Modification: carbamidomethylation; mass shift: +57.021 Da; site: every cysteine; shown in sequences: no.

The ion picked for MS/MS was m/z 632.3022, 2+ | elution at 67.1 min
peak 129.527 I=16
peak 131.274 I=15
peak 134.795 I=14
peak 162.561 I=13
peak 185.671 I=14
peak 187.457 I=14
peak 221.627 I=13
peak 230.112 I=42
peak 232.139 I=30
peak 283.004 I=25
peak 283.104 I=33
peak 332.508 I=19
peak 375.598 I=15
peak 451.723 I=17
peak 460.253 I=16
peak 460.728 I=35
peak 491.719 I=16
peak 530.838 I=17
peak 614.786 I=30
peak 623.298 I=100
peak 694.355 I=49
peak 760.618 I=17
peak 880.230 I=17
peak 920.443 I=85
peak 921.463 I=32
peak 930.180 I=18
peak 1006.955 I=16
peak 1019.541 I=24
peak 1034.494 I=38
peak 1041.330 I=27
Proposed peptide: QTNPESFK[Succinyl]GR
Confidence: 0.99
Other candidates: none
Formula: C53H82N16O20 | Mass error: +0.6 ppm | Share of listed intensity explained: 51% | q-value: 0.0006 | Source protein: Mitochondrial GTP/GDP carrier protein 1 (GGC1, P38988) | Protein positions: 147-156 | Organism: Saccharomyces cerevisiae | Measured neutral mass: 1262.590 Da | Stretches of unproven order: Q1-T2, P4-E5, S6-F7, G9-R10
Matched peaks:
230.112  b2
232.139  y2
451.723  y7-H2O++
460.253  y3
460.728  y7++
623.298  parent-H2O++
694.355  y5
920.443  y7
1034.494  y8

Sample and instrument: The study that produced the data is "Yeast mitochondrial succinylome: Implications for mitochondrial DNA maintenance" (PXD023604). Sample source (organism): Saccharomyces cerevisiae. Proteolysis: trypsin. Instrument used: LTQ Orbitrap Elite. Fragmentation used: HCD.